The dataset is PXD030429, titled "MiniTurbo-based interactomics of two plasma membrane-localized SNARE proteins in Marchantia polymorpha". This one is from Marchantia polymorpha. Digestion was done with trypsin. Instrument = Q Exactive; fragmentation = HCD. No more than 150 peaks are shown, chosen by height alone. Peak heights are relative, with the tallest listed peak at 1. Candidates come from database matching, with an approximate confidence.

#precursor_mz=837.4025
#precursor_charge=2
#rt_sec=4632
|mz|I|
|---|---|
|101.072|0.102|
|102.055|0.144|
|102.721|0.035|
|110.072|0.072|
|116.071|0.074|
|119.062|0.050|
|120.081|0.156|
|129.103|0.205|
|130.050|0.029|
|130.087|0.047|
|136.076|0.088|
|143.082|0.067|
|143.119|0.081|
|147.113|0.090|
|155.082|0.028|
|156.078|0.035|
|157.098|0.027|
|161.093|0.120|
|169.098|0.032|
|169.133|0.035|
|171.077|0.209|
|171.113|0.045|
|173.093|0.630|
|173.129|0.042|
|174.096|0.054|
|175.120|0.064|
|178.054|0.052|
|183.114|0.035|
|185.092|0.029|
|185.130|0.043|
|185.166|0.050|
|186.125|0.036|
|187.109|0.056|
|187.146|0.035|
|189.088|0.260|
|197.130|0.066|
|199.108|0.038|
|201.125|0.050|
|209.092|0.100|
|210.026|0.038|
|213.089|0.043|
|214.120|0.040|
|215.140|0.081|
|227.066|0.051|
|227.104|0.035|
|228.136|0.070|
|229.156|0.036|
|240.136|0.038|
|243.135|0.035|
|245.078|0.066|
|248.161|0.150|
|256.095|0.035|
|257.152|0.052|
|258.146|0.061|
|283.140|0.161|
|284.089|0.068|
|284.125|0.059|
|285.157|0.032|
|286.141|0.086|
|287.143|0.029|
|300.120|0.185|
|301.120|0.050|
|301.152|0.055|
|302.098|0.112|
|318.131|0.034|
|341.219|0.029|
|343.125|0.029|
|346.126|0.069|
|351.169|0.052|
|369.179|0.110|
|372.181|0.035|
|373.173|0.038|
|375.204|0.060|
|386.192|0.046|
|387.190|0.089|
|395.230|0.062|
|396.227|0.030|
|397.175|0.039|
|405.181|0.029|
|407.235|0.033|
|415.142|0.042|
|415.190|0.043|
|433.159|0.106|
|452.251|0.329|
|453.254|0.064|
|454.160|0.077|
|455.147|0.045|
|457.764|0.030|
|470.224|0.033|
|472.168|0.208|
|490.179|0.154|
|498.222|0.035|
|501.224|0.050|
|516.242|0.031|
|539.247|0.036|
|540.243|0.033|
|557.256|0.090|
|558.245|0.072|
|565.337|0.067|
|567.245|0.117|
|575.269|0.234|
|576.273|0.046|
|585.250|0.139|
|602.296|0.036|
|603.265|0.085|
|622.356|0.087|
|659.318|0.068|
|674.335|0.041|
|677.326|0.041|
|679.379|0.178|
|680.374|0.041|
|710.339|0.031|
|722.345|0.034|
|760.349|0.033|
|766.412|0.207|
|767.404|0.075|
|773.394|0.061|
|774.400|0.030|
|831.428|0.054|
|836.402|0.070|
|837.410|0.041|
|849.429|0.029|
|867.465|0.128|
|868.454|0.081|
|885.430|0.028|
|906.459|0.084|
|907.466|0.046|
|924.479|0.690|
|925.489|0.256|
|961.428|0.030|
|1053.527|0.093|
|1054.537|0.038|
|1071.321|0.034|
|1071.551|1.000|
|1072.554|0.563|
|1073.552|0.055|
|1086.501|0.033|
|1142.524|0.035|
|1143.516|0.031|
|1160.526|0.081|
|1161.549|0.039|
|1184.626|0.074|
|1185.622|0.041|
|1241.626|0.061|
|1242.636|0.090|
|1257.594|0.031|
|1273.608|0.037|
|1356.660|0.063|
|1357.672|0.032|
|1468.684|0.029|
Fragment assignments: 1071.551: y11 | 924.479: y10 | 1072.554: y11 isotope | 452.251: y4 | 189.088: b2 | 925.489: y10 isotope | 575.269: a6 | 171.077: b2-H2O | 472.168: b5-H2O | 766.412: y8 | 129.103: y1-H2O | 300.120: b3-H2O | 679.379: y7 | 120.081: immonium F | 490.179: b5 | 248.161: y2 | 102.055: immonium E | 585.250: b6-H2O | 867.465: y9 | 161.093: a2 | 302.098: internal EDG | 433.159: b4 | 147.113: y1 | 622.356: y6 | 286.141: internal DGI | 603.265: b6 | 143.119: internal GI-CO | 1184.626: y12 | 228.136: internal GGI | 346.126: internal TED | 284.089: internal EDG-H2O | 565.337: y5 | 245.078: internal ED | 453.254: y4 isotope | 395.230: y3 | 375.204: internal GIFG | 1073.552: y11 2nd isotope | 227.066: internal ED-H2O | 130.087: y1-NH3 | 576.273: a6 isotope | 171.113: internal GI | 837.410: parent++ | 1185.622: y12 isotope | 318.131: b3 | 285.157: internal GGIG | 287.143: internal DGI isotope
Top hit: STEDGIFGTSGGIGFTK - almost certain
Molecular formula: C73H112N18O27
Calculated monoisotopic mass: 1672.7944 Da
Protein: Uncharacterized protein (AXG93_424s1050, A0A176WDR9)
Protein positions: 86-102
Species: Marchantia polymorpha
Observed mass: 1672.790 Da
Peptide ends: one end was not made by the enzyme
Order not shown by the fragments: S1-T2